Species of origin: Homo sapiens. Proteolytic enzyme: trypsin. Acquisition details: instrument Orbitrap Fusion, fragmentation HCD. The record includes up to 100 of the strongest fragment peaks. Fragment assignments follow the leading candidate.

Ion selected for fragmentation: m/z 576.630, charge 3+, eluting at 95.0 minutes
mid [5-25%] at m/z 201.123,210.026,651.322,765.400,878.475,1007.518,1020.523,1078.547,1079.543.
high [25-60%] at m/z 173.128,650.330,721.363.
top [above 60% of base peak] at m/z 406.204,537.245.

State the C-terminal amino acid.
Arginine [R].

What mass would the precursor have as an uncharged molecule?
Evaluating 3 × (m/z − 1.00728) gives 1726.868 Da.

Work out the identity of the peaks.
  537.25 y5
  406.20 y4
  173.13 a2
  721.36 y7
  650.33 y6
  1020.52 y10
  1007.52 b9
  1079.54 b10 isotope
  878.48 b8
  765.40 b7
  1078.55 b10
  201.12 b2

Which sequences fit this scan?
{"SLEQHLGLEALMSSGR": "secure, 99%"}

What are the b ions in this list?
b2, b7, b8, b9 and b10.